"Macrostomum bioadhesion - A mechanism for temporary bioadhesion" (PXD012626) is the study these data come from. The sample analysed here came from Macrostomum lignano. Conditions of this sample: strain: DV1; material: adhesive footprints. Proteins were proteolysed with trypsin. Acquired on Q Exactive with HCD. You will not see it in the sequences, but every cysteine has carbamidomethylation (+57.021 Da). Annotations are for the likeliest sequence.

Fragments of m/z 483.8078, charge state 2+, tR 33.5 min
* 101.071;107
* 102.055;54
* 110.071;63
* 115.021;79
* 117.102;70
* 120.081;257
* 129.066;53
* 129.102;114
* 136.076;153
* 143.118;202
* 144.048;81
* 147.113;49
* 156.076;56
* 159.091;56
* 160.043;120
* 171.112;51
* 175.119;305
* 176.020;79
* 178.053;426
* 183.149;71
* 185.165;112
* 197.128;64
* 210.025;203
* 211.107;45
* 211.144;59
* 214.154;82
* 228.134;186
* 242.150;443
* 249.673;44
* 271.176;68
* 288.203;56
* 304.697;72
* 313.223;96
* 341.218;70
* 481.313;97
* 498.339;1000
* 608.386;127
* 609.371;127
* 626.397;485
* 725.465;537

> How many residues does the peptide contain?
Residue count: 9.

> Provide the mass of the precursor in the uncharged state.
965.601 Da; that is (m/z − 1.00728) times 2.

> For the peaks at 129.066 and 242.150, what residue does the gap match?
Observed difference: 113.084. Matching residue: leucine or isoleucine (L/I). Residue mass: 113.084.

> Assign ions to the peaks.
175.12,y1
288.20,y2
498.34,y4
249.67,y4(2+)
626.40,y5
725.47,y6
129.07,b2
242.15,b3
341.22,b4
271.18,y2-17
481.31,y4-17
609.37,y5-17
101.07,a2
214.15,a3
313.22,a4
143.12,int(GI-28)
171.11,int(GI)
183.15,int(PL-28)
211.14,int(PL)
228.13,int(VQ)

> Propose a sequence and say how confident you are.
AGIVQPLLR
Chance of being right: 0.99

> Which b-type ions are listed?
b2, b3 and b4.

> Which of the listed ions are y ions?
y1, y2, y4, y5 and y6.

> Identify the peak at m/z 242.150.
m/z 242.150 is due to b3, that is, the first 3 residues (AGI), charge 1+.

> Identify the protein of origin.
IBB domain-containing protein (A0A1I8G2E9), residues 234 to 242; number of other genes with the same peptide: 4.